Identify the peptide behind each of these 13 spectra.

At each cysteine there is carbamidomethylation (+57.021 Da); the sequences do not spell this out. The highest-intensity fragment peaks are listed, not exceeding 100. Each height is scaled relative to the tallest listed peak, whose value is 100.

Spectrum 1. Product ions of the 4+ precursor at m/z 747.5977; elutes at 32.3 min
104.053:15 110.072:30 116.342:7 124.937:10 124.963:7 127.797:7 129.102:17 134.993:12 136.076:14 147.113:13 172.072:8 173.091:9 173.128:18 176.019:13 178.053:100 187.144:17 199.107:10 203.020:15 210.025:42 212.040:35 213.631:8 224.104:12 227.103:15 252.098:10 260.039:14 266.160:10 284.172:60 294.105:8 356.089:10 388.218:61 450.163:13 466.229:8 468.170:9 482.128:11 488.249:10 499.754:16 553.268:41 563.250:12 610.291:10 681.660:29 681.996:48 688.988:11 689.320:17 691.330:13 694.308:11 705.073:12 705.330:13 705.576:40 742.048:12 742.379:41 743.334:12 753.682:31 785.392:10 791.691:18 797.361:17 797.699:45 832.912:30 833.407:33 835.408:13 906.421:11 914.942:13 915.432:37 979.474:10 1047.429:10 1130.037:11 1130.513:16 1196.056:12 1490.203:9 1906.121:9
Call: NGPESIMNSTEYPHGGSQGQLLHPGDHK
Confidence: high, 90%
Calculated mass: 2986.3628 Da | Precursor mass error: -0.4 ppm | Measured neutral mass: 2986.362 Da
Ion assignments: 147.113: y1, 284.172: y2, 553.268: y5, 832.912: y16++, 1130.037: y21++, 753.682: y21+++, 797.361: y22+++, 172.072: b2, 129.102: y1-H2O, 266.160: y2-H2O, 785.392: y7-H2O, 252.098: b3-NH3, 468.170: b5-NH3, 743.334: prec-NH3++++, 104.053: Imm-M, 110.072: Imm-H, 136.076: Imm-Y, 797.699: y22+++ isotope, 833.407: y16++ isotope

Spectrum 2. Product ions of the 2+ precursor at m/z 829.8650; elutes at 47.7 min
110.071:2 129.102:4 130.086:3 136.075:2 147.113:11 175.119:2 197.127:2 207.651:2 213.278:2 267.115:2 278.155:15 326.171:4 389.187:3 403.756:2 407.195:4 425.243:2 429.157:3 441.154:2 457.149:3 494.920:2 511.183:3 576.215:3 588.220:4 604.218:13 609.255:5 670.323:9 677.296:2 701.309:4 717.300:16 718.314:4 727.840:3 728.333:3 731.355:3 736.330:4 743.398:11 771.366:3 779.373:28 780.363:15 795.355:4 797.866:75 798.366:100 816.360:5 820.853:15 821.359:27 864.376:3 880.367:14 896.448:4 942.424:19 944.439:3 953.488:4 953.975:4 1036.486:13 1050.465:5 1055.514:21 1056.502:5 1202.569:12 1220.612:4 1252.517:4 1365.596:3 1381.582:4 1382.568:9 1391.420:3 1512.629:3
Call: GM(ox)DHFLYGLSDEMK
Confidence: very high, 99%
Calculated mass: 1657.7116 Da | Precursor mass error: +2.3 ppm | Measured neutral mass: 1657.715 Da
Ion assignments: 147.113: y1, 278.155: y2, 407.195: y3, 609.255: y5, 779.373: y7, 942.424: y8, 1055.514: y9, 1202.569: y10, 670.323: y11++, 727.840: y12++, 457.149: b4, 604.218: b5, 717.300: b6, 880.367: b7, 1050.465: b9, 1252.517: b11, 1381.582: b12, 1512.629: b13, 129.102: y1-H2O, 130.086: y1-NH3, 389.187: y3-H2O, 429.157: a4, 797.866: prec-CH4SO++, 820.853: prec-H2O++, 821.359: prec-NH3++, 110.071: Imm-H, 136.075: Imm-Y, 798.366: prec-CH4SO++ isotope

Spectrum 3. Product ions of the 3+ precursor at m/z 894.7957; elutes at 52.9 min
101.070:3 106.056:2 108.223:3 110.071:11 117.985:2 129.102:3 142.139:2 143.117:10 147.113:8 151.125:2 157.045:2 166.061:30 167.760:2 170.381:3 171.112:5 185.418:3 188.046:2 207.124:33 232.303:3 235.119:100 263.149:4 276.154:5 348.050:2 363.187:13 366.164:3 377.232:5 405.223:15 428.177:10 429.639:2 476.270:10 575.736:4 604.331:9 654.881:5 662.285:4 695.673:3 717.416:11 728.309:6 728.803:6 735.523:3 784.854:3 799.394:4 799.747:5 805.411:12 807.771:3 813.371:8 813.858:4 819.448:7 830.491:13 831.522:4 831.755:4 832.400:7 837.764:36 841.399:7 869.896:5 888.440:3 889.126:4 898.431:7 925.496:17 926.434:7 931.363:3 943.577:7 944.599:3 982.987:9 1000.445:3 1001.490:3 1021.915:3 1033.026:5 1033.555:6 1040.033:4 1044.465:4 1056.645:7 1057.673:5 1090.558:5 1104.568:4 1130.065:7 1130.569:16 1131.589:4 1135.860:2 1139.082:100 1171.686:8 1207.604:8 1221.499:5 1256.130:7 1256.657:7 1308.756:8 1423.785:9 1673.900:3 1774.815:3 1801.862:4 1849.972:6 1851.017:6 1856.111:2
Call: AVPHPDSQPDTIDHDLLLLQLSEK selected as M+1
Confidence: high, 90%
Calculated mass: 2680.3708 Da | Measured neutral mass: 2681.365 Da (M+1 peak)
Ion assignments: 147.113: y1, 276.154: y2, 363.187: y3, 476.270: y4, 604.331: y5, 717.416: y6, 830.491: y7, 943.577: y8, 1056.645: y9, 1171.686: y10, 1308.756: y11, 654.881: y11++, 1423.785: y12, 819.448: y14++, 1849.972: y16, 925.496: y16++, 1033.026: y18++, 1090.558: y19++, 1139.082: y20++, 1207.604: y21++, 805.411: y21+++, 1256.130: y22++, 837.764: y22+++, 171.112: b2, 405.223: b4, 832.400: b8, 1044.465: b10, 813.371: b15++, 869.896: b16++, 926.434: b17++, 982.987: b18++, 129.102: y1-H2O, 1130.065: y20-H2O++, 1130.569: y20-NH3++, 143.117: a2, 207.124: internal PH-CO, 235.119: internal PH, 428.177: internal PDSQ, 662.285: internal PHPDSQ, 101.070: Imm-Q, 110.071: Imm-H

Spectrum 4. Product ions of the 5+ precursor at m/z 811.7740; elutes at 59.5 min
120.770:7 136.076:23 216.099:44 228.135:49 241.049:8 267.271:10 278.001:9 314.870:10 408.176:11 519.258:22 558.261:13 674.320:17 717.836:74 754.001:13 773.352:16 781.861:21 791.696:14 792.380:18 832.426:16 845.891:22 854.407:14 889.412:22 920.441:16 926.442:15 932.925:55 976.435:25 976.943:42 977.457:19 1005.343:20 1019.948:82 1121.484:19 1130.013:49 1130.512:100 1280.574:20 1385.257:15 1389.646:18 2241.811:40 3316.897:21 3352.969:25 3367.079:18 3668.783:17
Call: LNYQSSVQGSSQSQSTLGYSSSSQQSSQYHPSHQAHR selected as M+1
Confidence: high, 90%
Calculated mass: 4052.8233 Da | Measured neutral mass: 4053.834 Da (M+1 peak)
Ion assignments: 832.426: y7, 674.320: y11++, 717.836: y12++, 781.861: y13++, 845.891: y14++, 889.412: y15++, 932.925: y16++, 976.435: y17++, 1019.948: y18++, 1130.013: y20++, 1280.574: y23++, 228.135: b2, 519.258: b4, 792.380: b7, 920.441: b8, 977.457: b9, 558.261: y9-NH3++, 773.352: y13-NH3++, 1121.484: y20-NH3++, 216.099: internal QS, 136.076: Imm-Y, 976.943: y17++ isotope, 1130.512: y20++ isotope

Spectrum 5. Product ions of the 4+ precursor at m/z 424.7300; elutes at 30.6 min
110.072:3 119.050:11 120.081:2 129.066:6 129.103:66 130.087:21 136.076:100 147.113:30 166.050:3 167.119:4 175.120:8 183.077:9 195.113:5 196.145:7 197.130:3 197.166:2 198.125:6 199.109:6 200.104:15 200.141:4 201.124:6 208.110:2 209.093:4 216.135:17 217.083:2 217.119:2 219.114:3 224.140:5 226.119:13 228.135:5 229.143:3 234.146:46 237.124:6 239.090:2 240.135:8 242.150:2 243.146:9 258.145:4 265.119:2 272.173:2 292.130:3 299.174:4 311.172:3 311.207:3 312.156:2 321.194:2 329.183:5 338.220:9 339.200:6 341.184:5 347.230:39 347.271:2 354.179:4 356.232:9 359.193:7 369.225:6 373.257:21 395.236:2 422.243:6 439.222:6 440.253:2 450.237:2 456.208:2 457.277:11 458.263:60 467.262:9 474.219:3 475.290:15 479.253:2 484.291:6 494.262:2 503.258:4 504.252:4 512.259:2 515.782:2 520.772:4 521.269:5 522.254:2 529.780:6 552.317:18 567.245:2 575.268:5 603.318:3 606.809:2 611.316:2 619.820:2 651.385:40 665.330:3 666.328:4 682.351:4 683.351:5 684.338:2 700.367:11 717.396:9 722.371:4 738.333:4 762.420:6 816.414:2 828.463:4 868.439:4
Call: KNLQSEKETYQLSK
Confidence: very high, 99%
Calculated mass: 1694.8839 Da | Precursor mass error: +4.1 ppm | Measured neutral mass: 1694.891 Da
Ion assignments: 147.113: y1, 234.146: y2, 347.230: y3, 475.290: y4, 868.439: y7, 606.809: y10++, 243.146: b2, 356.232: b3, 484.291: b4, 700.367: b6, 828.463: b7, 479.253: b8++, 529.780: b9++, 611.316: b10++, 129.103: y1-H2O, 130.087: y1-NH3, 216.135: y2-H2O, 217.119: y2-NH3, 457.277: y4-H2O, 458.263: y4-NH3, 229.143: y4-H2O++, 722.371: y6-NH3, 226.119: b2-NH3, 338.220: b3-H2O, 339.200: b3-NH3, 467.262: b4-NH3, 682.351: b6-H2O, 520.772: b9-H2O++, 521.269: b9-NH3++, 666.328: b11-H2O++, 200.141: internal NL-CO, 201.124: internal LS, 217.083: internal SE, 228.135: internal NL, 237.124: internal TY-CO, 240.135: internal EK-H2O, 242.150: internal LQ, 258.145: internal EK, 265.119: internal TY, 292.130: internal YQ, 311.172: internal LQS-H2O, 329.183: internal LQS, 341.184: internal KET-H2O, 359.193: internal KET, 474.219: internal SEKE, 522.254: internal KETY, 136.076: Imm-Y

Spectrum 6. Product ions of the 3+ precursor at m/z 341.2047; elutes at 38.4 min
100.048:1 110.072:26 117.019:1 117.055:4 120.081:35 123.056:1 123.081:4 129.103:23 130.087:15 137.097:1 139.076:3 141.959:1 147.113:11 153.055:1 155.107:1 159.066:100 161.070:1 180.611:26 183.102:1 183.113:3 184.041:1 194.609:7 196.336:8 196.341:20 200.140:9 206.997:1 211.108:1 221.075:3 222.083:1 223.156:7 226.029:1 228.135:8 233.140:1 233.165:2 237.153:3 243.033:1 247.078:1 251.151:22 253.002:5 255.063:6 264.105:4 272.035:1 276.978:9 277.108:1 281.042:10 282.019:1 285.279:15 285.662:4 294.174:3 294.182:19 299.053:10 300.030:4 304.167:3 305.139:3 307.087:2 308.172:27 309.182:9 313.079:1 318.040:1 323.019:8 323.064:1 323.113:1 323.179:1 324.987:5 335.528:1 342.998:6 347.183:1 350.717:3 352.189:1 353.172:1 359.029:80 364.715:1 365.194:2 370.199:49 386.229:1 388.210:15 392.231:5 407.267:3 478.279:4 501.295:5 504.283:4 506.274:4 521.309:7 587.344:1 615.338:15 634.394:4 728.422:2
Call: HLHLNIFK
Confidence: very high, 99%
Calculated mass: 1020.5869 Da | Precursor mass error: +5.3 ppm | Measured neutral mass: 1020.592 Da
Ion assignments: 147.113: y1, 294.182: y2, 407.267: y3, 521.309: y4, 634.394: y5, 386.229: y6++, 251.151: b2, 388.210: b3, 194.609: b3++, 501.295: b4, 615.338: b5, 308.172: b5++, 728.422: b6, 364.715: b6++, 129.103: y1-H2O, 130.087: y1-NH3, 504.283: y4-NH3, 233.140: b2-H2O, 370.199: b3-H2O, 223.156: a2, 587.344: a5, 335.528: prec-NH3+++, 365.194: internal HLN, 478.279: internal LHLN, 110.072: Imm-H, 120.081: Imm-F

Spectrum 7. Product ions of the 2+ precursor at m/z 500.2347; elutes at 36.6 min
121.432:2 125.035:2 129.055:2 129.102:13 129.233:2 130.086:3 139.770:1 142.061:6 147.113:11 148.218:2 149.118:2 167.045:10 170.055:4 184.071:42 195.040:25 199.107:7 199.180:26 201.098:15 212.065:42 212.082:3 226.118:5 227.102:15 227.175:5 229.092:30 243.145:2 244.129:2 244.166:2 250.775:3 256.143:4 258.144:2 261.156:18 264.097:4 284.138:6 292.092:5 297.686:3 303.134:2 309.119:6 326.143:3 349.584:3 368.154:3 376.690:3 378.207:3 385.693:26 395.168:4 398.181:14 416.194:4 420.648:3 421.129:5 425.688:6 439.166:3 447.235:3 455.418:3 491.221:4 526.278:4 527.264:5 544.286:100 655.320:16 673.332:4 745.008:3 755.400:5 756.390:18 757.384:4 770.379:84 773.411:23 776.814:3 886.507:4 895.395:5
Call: NNPEPWNK selected as M+1
Confidence: high, 90%
Calculated mass: 997.4617 Da | Measured neutral mass: 998.455 Da (M+1 peak)
Ion assignments: 147.113: y1, 261.156: y2, 447.235: y3, 544.286: y4, 673.332: y5, 770.379: y6, 385.693: y6++, 229.092: b2, 326.143: b3, 129.102: y1-H2O, 130.086: y1-NH3, 243.145: y2-H2O, 244.129: y2-NH3, 526.278: y4-H2O, 527.264: y4-NH3, 655.320: y5-H2O, 376.690: y6-H2O++, 212.065: b2-NH3, 309.119: b3-NH3, 201.098: a2, 491.221: prec-NH3++, 199.107: internal PE-CO, 227.102: internal PE, 256.143: internal PW-CO, 284.138: internal PW, 398.181: internal PWN

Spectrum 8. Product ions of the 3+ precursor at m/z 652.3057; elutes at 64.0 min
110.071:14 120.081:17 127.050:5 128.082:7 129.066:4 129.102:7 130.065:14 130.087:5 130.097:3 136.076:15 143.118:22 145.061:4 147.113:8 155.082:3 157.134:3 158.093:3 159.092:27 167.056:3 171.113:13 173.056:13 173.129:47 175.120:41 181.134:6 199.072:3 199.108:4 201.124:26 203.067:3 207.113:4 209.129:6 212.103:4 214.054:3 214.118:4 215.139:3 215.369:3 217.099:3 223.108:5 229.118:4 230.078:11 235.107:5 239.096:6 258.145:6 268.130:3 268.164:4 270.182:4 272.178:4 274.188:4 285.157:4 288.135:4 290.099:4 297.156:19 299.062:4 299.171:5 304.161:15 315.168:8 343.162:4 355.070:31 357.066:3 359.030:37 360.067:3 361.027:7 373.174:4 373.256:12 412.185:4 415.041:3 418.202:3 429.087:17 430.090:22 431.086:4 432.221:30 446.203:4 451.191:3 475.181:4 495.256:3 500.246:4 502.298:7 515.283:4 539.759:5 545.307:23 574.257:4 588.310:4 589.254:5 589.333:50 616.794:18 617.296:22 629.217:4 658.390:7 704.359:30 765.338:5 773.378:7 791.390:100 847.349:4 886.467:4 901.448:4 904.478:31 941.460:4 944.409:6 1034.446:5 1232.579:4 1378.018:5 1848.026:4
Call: GDN(deam)FETVTWLSDSEVVR
Confidence: very high, 99%
Calculated mass: 1953.8956 Da | Precursor mass error: -0.2 ppm | Measured neutral mass: 1953.895 Da
Ion assignments: 175.120: y1, 274.188: y2, 373.256: y3, 502.298: y4, 589.333: y5, 704.359: y6, 791.390: y7, 904.478: y8, 173.056: b2, 158.093: y1-NH3, 773.378: y7-H2O, 886.467: y8-H2O, 847.349: b8-H2O, 145.061: a2, 290.099: internal SDS, 120.081: Imm-F, 159.092: Imm-W

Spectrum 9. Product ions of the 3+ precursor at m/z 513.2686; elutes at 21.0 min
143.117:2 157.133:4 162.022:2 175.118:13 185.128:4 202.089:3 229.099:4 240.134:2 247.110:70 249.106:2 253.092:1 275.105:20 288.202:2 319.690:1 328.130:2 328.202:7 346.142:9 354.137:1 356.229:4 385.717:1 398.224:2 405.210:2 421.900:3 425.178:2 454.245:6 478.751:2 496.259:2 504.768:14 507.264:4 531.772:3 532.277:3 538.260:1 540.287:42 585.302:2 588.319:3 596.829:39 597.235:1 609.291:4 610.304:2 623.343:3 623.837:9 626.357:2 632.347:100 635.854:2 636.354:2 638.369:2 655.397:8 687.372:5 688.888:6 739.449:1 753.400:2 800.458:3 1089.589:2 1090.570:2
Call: CLALATHDNPLRR selected as M+1
Confidence: high, 90%
Calculated mass: 1535.7991 Da | Measured neutral mass: 1536.784 Da (M+1 peak)
Ion assignments: 175.118: y1, 655.397: y5, 328.202: y5++, 385.717: y6++, 454.245: y7++, 504.768: y8++, 540.287: y9++, 596.829: y10++, 398.224: y10+++, 632.347: y11++, 421.900: y11+++, 688.888: y12++, 638.369: y5-NH3, 319.690: y5-NH3++, 753.400: y6-NH3, 496.259: y8-NH3++, 531.772: y9-NH3++, 588.319: y10-NH3++, 623.343: y11-H2O++, 623.837: y11-NH3++, 507.264: prec-NH3+++, 157.133: internal LA-CO, 185.128: internal LA, 253.092: internal HD, 354.137: internal THD, 425.178: internal ATHD, 532.277: y9-NH3++ isotope

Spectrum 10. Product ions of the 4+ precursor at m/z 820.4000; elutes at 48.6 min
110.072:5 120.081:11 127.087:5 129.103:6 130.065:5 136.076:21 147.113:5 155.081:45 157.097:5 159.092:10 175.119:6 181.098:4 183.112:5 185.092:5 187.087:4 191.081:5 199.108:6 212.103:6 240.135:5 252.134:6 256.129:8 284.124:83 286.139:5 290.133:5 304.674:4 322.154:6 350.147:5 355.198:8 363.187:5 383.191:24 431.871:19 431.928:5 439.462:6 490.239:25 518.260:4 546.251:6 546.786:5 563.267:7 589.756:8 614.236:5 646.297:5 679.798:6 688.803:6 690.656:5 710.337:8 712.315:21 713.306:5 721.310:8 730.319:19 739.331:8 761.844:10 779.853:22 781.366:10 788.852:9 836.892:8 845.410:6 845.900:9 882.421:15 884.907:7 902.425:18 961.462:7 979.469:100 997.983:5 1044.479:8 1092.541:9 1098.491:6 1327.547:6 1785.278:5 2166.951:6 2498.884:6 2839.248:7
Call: PSSSVMNMHEIYTVLNPGEVLPTAFEASEK selected as M+1
Confidence: high, 90%
Calculated mass: 3276.5683 Da | Measured neutral mass: 3277.571 Da (M+1 peak)
Ion assignments: 147.113: y1, 363.187: y3, 563.267: y5, 710.337: y6, 781.366: y7, 882.421: y8, 979.469: y9, 490.239: y9++, 546.786: y10++, 185.092: b2, 688.803: b12++, 739.331: b13++, 788.852: b14++, 845.410: b15++, 902.425: b16++, 129.103: y1-H2O, 961.462: y9-H2O, 679.798: b12-H2O++, 730.319: b13-H2O++, 779.853: b14-H2O++, 836.892: b15-NH3++, 157.097: a2, 127.087: internal PG-CO, 155.081: internal PG, 181.098: internal PT-H2O, 199.108: internal PT, 212.103: internal NP, 284.124: internal PGE, 286.139: internal GEV, 383.191: internal PGEV, 110.072: Imm-H, 120.081: Imm-F, 136.076: Imm-Y

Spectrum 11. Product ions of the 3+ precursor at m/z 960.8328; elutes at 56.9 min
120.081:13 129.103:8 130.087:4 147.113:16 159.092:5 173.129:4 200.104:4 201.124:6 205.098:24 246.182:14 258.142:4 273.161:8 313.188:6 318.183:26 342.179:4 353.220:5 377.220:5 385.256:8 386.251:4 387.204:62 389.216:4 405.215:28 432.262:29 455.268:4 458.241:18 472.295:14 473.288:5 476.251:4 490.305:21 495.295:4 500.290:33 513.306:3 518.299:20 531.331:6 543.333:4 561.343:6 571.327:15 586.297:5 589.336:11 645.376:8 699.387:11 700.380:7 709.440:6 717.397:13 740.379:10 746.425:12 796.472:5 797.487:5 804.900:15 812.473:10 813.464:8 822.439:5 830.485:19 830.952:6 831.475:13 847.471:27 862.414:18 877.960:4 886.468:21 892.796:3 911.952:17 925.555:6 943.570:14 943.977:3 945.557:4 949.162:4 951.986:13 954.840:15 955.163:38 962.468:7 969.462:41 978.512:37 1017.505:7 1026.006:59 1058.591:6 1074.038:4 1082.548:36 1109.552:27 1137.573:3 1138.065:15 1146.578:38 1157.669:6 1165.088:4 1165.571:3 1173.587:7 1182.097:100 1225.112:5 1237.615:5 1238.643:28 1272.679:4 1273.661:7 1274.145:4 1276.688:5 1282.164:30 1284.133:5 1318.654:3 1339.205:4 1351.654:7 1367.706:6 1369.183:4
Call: FGLSIAQLIDVDEKNQMMTTNVWVK
Confidence: very high, 99%
Calculated mass: 2879.4561 Da | Precursor mass error: +7.1 ppm | Measured neutral mass: 2879.477 Da
Ion assignments: 147.113: y1, 246.182: y2, 432.262: y3, 531.331: y4, 645.376: y5, 746.425: y6, 847.471: y7, 978.512: y8, 1109.552: y9, 1237.615: y10, 1351.654: y11, 740.379: y12++, 804.900: y13++, 862.414: y14++, 911.952: y15++, 969.462: y16++, 1026.006: y17++, 1082.548: y18++, 1146.578: y19++, 1182.097: y20++, 1238.643: y21++, 1282.164: y22++, 892.796: y23+++, 205.098: b2, 318.183: b3, 405.215: b4, 518.299: b5, 589.336: b6, 717.397: b7, 830.485: b8, 943.570: b9, 1058.591: b10, 1157.669: b11, 1272.679: b12, 822.439: b15++, 886.468: b16++, 951.986: b17++, 1017.505: b18++, 1225.112: b22++, 129.103: y1-H2O, 130.087: y1-NH3, 1074.038: y18-NH3++, 1137.573: y19-H2O++, 1138.065: y19-NH3++, 1173.587: y20-NH3++, 387.204: b4-H2O, 500.290: b5-H2O, 571.327: b6-H2O, 699.387: b7-H2O, 812.473: b8-H2O, 925.555: b9-H2O, 877.960: b16-NH3++, 377.220: a4, 490.305: a5, 561.343: a6, 955.163: prec-NH3+++, 173.129: internal LS-CO, 200.104: internal AQ, 201.124: internal LS, 313.188: internal IAQ, 120.081: Imm-F, 159.092: Imm-W

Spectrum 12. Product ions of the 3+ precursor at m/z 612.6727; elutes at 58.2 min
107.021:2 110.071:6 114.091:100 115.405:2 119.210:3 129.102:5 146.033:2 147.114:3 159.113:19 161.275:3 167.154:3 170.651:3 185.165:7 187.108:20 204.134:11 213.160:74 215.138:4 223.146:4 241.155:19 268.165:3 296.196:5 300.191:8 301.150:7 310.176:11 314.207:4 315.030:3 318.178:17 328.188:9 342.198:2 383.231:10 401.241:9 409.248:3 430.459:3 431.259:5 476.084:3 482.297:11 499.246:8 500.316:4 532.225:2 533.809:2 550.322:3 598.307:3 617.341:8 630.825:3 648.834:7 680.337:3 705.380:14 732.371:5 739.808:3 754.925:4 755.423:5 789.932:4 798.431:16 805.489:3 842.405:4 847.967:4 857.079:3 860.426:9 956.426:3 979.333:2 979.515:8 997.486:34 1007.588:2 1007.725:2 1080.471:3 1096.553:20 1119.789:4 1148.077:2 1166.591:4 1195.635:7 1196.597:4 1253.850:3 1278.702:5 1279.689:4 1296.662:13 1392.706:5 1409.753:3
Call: (ac)-VVSVLTVVHQDWLNGK
Confidence: very high, 99%
Calculated mass: 1834.9941 Da | Precursor mass error: +1.2 ppm | Measured neutral mass: 1834.996 Da
Ion assignments: 147.114: y1, 204.134: y2, 318.178: y3, 431.259: y4, 617.341: y5, 732.371: y6, 860.426: y7, 997.486: y8, 499.246: y8++, 1096.553: y9, 1296.662: y11, 648.834: y11++, 1409.753: y12, 705.380: y12++, 798.431: y14++, 847.967: y15++, 241.155: b2, 328.188: b3, 129.102: y1-H2O, 187.108: y2-NH3, 301.150: y3-NH3, 223.146: b2-H2O, 310.176: b3-H2O, 409.248: b4-H2O, 114.091: a1, 213.160: a2, 300.191: a3, 215.138: internal LT, 296.196: internal VLT-H2O, 314.207: internal VLT, 401.241: internal SVLT, 110.071: Imm-H

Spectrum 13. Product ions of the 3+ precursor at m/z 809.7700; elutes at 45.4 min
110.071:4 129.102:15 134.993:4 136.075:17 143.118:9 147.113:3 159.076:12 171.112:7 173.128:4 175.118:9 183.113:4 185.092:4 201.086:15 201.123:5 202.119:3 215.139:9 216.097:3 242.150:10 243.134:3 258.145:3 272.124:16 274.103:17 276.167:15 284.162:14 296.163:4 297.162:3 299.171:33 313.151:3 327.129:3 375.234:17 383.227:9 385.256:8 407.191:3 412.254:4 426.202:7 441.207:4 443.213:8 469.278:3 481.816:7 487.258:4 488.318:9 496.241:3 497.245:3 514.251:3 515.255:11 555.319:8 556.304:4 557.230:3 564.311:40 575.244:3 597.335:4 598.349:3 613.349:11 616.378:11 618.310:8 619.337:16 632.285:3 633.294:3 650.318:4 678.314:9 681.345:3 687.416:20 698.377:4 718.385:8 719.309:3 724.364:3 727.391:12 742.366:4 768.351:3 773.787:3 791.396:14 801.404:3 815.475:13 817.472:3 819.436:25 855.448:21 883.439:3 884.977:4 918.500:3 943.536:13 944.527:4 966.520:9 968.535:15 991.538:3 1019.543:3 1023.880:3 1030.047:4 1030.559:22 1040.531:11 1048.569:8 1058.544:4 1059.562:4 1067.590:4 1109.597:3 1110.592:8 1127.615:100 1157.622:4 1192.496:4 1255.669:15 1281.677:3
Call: GLQLGQTSTATIQPSQQAQIVTR selected as M+1
Confidence: high, 90%
Calculated mass: 2425.2925 Da | Measured neutral mass: 2426.288 Da (M+1 peak)
Ion assignments: 175.118: y1, 276.167: y2, 375.234: y3, 488.318: y4, 616.378: y5, 687.416: y6, 815.475: y7, 943.536: y8, 1030.559: y9, 1127.615: y10, 564.311: y10++, 1255.669: y11, 171.112: b2, 299.171: b3, 412.254: b4, 469.278: b5, 597.335: b6, 698.377: b7, 1058.544: b11, 1109.597: y10-H2O, 1110.592: y10-NH3, 619.337: y11-H2O++, 1040.531: b11-H2O, 1281.677: b13-H2O, 143.118: a2, 173.128: internal VT-CO, 183.113: internal VT-H2O, 185.092: internal PS, 201.123: internal VT, 215.139: internal TI, 216.097: internal SQ, 242.150: internal LQ, 313.151: internal QPS, 441.207: internal QPSQ

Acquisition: Sample species: Homo sapiens. Cleaved with trypsin. These are HCD spectra.